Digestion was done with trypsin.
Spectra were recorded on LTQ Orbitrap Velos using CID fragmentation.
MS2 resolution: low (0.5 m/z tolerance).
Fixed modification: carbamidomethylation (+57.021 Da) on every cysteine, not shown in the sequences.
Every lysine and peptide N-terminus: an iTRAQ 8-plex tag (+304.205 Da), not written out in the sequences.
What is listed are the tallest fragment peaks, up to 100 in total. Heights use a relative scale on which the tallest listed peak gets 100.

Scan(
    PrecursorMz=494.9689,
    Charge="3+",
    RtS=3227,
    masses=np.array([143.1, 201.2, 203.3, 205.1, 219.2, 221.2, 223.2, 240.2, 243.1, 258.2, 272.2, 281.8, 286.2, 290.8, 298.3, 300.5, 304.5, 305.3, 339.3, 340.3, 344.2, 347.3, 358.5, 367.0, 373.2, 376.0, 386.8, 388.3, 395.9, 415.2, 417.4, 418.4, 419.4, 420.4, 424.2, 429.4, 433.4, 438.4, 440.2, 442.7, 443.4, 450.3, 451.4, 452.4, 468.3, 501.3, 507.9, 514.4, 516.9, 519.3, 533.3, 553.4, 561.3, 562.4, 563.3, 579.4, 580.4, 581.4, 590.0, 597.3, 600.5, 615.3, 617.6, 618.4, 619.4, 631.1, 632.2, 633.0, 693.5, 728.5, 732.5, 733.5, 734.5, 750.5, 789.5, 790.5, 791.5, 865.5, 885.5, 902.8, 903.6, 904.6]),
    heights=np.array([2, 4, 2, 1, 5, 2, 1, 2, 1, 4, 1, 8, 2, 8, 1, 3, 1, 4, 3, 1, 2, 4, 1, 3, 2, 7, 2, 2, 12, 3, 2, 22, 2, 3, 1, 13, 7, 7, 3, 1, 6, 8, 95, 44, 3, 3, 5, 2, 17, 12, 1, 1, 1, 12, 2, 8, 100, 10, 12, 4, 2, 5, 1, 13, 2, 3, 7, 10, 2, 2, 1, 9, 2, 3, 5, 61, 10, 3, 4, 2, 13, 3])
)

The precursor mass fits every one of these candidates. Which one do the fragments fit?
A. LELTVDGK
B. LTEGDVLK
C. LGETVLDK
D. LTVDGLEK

Option: D; peptide: LTVDGLEK. A count of matched b and y ions gives 4 for A, 4 for B, 5 for C and 16 for D.

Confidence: confident
Fragment annotation: 290.8 = y2++ | 347.3 = y3++ | 395.9 = b5++ | 418.4 = b1+ | 419.4 = b1+ iso1 | 451.4 = y1+ | 501.3 = b2-H2O+ | 516.9 = b7++ | 519.3 = b2+ | 562.4 = y2-H2O+ | 563.3 = y2-H2O+ iso1 | 580.4 = y2+ | 581.4 = y2+ iso1 | 618.4 = b3+ | 619.4 = b3+ iso1 | 693.5 = y3+ | 733.5 = b4+ | 734.5 = b4+ iso1 | 750.5 = y4+ | 790.5 = b5+ | 791.5 = b5+ iso1 | 865.5 = y5+ | 903.6 = b6+ | 904.6 = b6+ iso1